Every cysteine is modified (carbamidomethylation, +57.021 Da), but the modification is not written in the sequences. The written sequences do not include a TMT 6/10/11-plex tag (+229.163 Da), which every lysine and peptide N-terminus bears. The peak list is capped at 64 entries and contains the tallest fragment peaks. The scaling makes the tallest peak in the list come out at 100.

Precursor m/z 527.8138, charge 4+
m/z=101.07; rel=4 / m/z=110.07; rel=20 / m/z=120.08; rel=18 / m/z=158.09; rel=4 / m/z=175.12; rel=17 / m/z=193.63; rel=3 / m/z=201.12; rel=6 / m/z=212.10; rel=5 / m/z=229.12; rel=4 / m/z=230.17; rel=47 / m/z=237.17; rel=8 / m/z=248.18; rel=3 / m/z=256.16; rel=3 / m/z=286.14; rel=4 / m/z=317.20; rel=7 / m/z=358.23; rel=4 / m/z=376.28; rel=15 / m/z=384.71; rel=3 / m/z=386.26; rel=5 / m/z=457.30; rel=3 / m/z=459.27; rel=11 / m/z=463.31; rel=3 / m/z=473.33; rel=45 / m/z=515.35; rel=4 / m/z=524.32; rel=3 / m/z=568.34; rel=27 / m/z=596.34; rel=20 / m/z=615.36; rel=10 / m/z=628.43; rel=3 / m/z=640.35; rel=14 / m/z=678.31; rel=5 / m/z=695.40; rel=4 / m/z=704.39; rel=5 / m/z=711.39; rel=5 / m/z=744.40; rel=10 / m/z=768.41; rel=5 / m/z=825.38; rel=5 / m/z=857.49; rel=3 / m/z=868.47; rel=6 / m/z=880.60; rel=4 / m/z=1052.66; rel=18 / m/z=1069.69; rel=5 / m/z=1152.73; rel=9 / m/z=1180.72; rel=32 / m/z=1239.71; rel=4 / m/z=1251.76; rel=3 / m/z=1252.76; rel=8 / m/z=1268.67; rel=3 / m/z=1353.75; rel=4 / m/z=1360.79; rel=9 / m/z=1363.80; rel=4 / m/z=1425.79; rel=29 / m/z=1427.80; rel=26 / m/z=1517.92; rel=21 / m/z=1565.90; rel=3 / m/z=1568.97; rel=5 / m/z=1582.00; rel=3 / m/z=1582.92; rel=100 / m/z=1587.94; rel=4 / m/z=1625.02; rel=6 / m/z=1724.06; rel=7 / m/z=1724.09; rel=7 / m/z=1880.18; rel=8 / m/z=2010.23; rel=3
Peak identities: 175.12: y1, 615.36: y6, 744.40: y7, 857.49: y8, 358.23: b1, 459.27: b2, 596.34: b3, 695.40: b4, 1052.66: b5, 1180.72: b6, 1251.76: b7, 158.09: y1-NH3, 568.34: a3, 1152.73: a6, 286.14: int EGV, 101.07: Q immonium, 110.07: H immonium, 230.17: intact tag
Likeliest peptide: QTHVKQAIEGVGNLR
ID confidence: 99%
Modified residues: only the fixed ones
Molecular formula: C86[13C]8H160N26[15N]2O26
Monoisotopic mass: 2107.2268 Da
Share of listed intensity explained: 35%
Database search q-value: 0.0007
From protein: Transcription elongation factor SPT5 (SUPT5H, O00267)
Protein's organism: Homo sapiens
Measured neutral mass: 2107.226 Da

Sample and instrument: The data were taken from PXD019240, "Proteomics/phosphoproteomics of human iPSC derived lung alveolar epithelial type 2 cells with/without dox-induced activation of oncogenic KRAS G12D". The sample comes from Homo sapiens. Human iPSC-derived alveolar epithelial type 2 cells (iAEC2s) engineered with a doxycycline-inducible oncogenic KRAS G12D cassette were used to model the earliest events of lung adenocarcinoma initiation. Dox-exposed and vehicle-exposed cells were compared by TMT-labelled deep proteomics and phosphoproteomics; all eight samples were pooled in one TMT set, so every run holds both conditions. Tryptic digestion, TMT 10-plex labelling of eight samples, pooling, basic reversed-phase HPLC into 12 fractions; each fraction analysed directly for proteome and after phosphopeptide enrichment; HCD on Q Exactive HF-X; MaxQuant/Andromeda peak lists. Sample details: strain: iPSC line with NKX2-1 GFP and SFTPC tdTomato reporters; material: iPSC-derived alveolar epithelial type 2 cells; genotype: doxycycline-inducible KRAS G12D in AAVS1; extract: whole proteome; tmt mix: doxycycline vs vehicle. The enzyme used for digestion was trypsin. MS instrument: Q Exactive HF-X. Where isotope peaks gave a fragment's charge, it was converted to its singly charged m/z.